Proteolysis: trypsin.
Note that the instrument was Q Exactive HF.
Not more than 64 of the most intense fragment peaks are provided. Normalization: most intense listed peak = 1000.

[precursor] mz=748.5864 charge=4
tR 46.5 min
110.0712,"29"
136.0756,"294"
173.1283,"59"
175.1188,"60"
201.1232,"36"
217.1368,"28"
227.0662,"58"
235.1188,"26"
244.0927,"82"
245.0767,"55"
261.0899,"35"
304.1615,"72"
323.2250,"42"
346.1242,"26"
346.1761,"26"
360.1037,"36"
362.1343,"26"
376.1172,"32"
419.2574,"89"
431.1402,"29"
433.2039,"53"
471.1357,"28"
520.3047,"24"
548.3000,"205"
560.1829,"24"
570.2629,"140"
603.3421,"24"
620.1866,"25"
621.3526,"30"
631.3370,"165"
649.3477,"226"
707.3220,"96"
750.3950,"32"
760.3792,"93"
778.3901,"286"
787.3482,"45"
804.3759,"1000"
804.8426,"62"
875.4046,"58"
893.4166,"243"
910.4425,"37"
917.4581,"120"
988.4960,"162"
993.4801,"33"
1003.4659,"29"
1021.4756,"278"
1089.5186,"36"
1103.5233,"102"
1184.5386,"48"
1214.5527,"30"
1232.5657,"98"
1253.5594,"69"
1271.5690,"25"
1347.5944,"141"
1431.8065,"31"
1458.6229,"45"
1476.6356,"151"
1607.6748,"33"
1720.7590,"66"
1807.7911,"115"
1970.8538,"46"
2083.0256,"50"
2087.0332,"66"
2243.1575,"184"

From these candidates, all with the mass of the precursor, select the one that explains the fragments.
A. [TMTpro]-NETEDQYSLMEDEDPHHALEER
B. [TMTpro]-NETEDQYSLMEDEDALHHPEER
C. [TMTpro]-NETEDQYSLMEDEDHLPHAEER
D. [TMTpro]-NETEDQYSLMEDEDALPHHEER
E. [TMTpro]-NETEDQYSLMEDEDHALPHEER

The peptide is [TMTpro]-NETEDQYSLMEDEDALPHHEER (D).

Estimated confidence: 0.99
Matched peaks: 110.07 imm. H, 136.08 imm. Y, 173.13 int(SL-28), 175.12 y1, 201.12 int(SL), 227.07 int(ED-18), 235.12 int(PH), 244.09 int(DQ), 245.08 int(ED), 261.09 int(ME), 304.16 y2, 346.12 int(TED), 360.10 int(DED), 376.12 int(MED), 419.26 b1, 431.14 int(DEDA), 433.20 y3, 520.30 a2, 548.30 b2, 570.26 y4, 621.35 a3, 631.34 b3-18, 649.35 b3, 707.32 y5, 750.40 a4, 760.38 b4-18, 778.39 b4, 787.35 y6-17, 804.38 y6, 875.40 b5-18, 893.42 b5, 917.46 y7, 988.50 y8, 993.48 a6, 1003.47 b6-18, 1021.48 b6, 1103.52 y9, 1184.54 b7, 1214.55 y10-18, 1232.57 y10, 1253.56 b8-18, 1271.57 b8, 1347.59 y11, 1458.62 y12-18, 1476.64 y12, 1607.67 y13, 1720.76 y14, 1807.79 y15, 1970.85 y16